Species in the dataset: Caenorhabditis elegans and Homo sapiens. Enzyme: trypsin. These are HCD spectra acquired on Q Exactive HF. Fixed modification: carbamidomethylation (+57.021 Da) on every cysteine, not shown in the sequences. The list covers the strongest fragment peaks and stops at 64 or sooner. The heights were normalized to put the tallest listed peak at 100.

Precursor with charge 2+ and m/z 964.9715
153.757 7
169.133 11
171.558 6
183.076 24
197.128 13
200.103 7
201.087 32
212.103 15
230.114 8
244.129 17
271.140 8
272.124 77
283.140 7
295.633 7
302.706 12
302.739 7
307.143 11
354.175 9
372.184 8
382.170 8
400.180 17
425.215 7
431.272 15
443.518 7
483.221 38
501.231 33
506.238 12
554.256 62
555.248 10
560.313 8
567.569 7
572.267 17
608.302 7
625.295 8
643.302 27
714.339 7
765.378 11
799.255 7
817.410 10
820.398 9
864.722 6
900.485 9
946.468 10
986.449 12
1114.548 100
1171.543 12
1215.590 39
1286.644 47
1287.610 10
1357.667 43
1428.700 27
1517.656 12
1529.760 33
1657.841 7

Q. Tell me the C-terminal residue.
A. It is lysine (K).

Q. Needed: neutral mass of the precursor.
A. The expression (m/z − 1.00728) × 2 evaluates to 1927.928 Da.

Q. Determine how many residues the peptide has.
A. Length: 18 residues.

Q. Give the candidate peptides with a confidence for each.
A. (+42.01)-SAAQTAAATPAEQEEQRK [99%]

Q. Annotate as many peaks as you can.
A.
183.08	b2-H2O
200.10	internal AQ
201.09	b2
212.10	internal QT-H2O
230.11	internal QT
244.13	a3
271.14	internal AAQ
272.12	b3
372.18	a4
382.17	b4-H2O
400.18	b4
431.27	y3
483.22	b5-H2O
501.23	b5
554.26	b6-H2O
555.25	b6-NH3
560.31	y4
572.27	b6
608.30	y10 2+
625.30	b7-H2O
643.30	b7
714.34	b8
765.38	y14 2+
817.41	y6
820.40	y15-H2O 2+
946.47	y7
1114.55	y9
1215.59	y10
1286.64	y11
1357.67	y12
1428.70	y13
1529.76	y14
1657.84	y15

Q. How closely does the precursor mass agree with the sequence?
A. Error in ppm: +2.5 (calculated m/z 964.9691).